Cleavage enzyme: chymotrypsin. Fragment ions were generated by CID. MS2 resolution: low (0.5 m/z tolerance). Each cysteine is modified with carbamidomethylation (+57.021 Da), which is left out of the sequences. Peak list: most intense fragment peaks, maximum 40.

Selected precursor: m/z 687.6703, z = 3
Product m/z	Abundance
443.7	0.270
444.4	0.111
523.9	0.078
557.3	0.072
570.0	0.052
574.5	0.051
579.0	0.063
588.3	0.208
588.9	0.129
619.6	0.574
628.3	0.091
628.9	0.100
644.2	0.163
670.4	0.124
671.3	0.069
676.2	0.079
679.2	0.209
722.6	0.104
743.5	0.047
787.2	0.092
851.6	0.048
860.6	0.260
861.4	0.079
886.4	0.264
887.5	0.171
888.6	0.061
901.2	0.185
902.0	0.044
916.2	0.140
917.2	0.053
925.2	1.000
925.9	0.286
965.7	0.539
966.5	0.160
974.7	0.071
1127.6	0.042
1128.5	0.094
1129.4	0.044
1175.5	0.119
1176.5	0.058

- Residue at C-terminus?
  That is leucine or isoleucine (L/I).

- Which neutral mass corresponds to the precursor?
  2059.989 Da. Working: subtract the proton mass 1.00728 from the m/z, then multiply by 3.

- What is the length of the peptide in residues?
  Its length is 17 residues.

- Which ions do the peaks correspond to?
  886.4 -> y7; 443.7 -> y7^2; 722.6 -> y12^2; 787.2 -> y13^2 +E; 860.6 -> y14^2 +F; 925.2 -> y15^2 +E; 974.7 -> y16^2 +V; 523.9 -> b9^2; 1175.5 -> b10 +E; 588.3 -> b10^2; 743.5 -> b13^2 +PGR; 901.2 -> b15^2 +WE; 965.7 -> b16^2 +E; 1127.6 -> y9-NH3; 851.6 -> y14-H2O^2; 644.2 -> b16^3 or y16-H2O^3; 887.5 -> y7+i; 1176.5 -> b10+i

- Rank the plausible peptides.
  IVEFEGNKEEPGRWEEL
P(correct): 99%

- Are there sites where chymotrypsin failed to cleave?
  2 (after F4 and W14).

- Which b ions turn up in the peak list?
  b9, b10, b13, b15 and b16.